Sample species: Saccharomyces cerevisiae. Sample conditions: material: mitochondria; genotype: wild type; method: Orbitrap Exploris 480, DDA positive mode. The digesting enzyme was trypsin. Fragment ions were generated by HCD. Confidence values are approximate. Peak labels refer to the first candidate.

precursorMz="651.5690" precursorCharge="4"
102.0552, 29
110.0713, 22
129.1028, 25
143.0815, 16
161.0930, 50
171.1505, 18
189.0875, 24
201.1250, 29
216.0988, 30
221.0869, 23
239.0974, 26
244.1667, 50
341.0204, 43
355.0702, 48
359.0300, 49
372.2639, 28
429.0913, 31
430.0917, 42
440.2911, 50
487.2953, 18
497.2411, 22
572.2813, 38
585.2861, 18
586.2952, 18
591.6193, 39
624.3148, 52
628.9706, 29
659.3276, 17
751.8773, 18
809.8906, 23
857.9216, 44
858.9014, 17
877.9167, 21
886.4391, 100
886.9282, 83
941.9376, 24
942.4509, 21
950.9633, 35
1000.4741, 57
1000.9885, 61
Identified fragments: 244.17 (y2 +PK), 372.26 (y3 +K), 487.30 (y4 +D), 659.33 (y6 +GD), 751.88 (y13 2+), 857.92 (y15 2+ +PD), 572.28 (y15 3+), 886.44 (y16 2+ +G), 950.96 (y17 2+ +E), 1000.47 (y18 2+ +V), 189.09 (b2 +TS), 858.90 (b16 2+), 129.10 (y1-H2O), 585.29 (y5-NH3), 877.92 (y16-NH3 2+), 941.94 (y17-H2O 2+), 942.45 (y17-NH3 2+), 161.09 (a2), 201.13 (TV internal), 216.10 (TN internal), 102.06 (Imm-E)
Proposed sequence: TSTNTVVEGPDSDERKDIGDDKPK - 90%
Chemical formula: C106H175N31O45
Calculated monoisotopic mass: 2602.2358 Da
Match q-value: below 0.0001
Protein match: Mitochondrial inner membrane i-AAA protease supercomplex subunit YME1 (YME1, P32795)
Residues: 717-740
Measured neutral mass: 2602.247 Da
Residues whose order the peaks leave open: T1-S2, T3-V6, P10-D11, S12-K16, D17-I18, G19-D20, P23-K24